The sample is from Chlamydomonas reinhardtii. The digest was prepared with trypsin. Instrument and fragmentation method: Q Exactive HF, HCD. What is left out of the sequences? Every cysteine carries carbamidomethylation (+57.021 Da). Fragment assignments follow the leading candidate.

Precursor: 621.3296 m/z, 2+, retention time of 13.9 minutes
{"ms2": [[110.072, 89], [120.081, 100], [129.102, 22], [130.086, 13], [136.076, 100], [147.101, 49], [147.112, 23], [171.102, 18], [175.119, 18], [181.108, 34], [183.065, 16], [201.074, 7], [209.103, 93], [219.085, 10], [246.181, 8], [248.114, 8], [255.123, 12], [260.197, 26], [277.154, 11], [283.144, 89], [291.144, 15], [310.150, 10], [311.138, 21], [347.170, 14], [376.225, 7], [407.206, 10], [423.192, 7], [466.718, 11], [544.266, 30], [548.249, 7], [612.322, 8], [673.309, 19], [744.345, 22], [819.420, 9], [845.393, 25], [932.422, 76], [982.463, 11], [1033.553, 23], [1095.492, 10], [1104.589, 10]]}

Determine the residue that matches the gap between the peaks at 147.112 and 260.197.
Gap 113.085: leucine or isoleucine (L/I), residue mass 113.084.

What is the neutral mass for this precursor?
1240.645 Da, from (m/z − 1.00728) × 2.

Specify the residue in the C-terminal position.
Residue: lysine (K).

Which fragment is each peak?
147.112 [y1]; 260.197 [y2]; 819.420 [y8]; 1033.553 [y10]; 1104.589 [y11]; 209.103 [b2]; 310.150 [b3]; 982.463 [b10]; 129.102 [y1-H2O]; 130.086 [y1-NH3]; 181.108 [a2]; 612.322 [precursor-H2O++]; 110.072 [imm H]

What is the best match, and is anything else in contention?
HATLSATNADLK
Confidence in the match: almost certain
Could also be: none close
Probable co-eluting peptide: FYSTAEHMTR (2+, m/z 621.78): 175.119 [y1]; 311.138 [b2]; 407.206 [y3]; 544.266 [y4]; 673.309 [y5]; 744.345 [y6]; 845.393 [y7]; 932.422 [y8]; 1095.492 [y9]